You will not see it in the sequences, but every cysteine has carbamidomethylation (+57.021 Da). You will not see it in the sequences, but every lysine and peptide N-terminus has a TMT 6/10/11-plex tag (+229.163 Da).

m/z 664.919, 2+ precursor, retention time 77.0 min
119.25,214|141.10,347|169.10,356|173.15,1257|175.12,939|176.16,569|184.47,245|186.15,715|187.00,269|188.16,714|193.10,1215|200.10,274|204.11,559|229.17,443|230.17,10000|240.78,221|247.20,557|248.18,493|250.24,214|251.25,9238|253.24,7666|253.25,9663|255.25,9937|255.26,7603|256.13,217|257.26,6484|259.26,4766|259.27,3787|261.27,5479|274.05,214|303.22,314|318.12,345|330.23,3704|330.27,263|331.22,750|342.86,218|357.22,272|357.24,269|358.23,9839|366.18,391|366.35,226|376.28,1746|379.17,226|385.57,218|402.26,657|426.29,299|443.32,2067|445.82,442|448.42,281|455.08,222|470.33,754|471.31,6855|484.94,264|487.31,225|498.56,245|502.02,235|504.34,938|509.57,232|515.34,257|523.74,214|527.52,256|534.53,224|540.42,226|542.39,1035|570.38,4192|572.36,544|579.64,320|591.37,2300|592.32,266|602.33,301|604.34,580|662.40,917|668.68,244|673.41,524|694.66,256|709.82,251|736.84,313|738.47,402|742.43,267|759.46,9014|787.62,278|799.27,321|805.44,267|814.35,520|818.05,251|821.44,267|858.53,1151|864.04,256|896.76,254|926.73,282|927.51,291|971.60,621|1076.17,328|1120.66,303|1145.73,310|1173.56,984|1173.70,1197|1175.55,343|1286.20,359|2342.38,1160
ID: QIVPASQK
Chance of being right: 99%
Not ruled out: none
Elemental formula: C54[13C]8H107N13[15N]2O16
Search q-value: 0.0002
From protein: Centrosomal protein CEP41 (MGAL_10B063137, A0A8B6BVY8)
Protein's organism: Mytilus galloprovincialis
Assignments:
- whole tag, 230.17
- int PAS, 256.13
- a(1), 330.23
- b(1), 358.23
- y(1), 376.28
- a(2), 443.32
- b(2), 471.31
- y(2)-NH3, 487.31
- y(2), 504.34
- a(3), 542.39
- b(3), 570.38
- y(3), 591.37
- y(4), 662.40
- b(5), 738.47
- y(5)-NH3, 742.43
- y(5), 759.46
- y(6), 858.53
- y(7), 971.60

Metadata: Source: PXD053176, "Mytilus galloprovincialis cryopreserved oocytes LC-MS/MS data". Species of origin: Mytilus galloprovincialis. Sample details: material: oocytes; multiplexed conditions: seawater control, DMSO 1.5 M, ethylene glycol 1.5 M, each cryoprotectant with flash freezing or monitored slow freezing; fraction: 6. Protein digestion was performed with trypsin. Data acquired on LTQ Orbitrap Elite.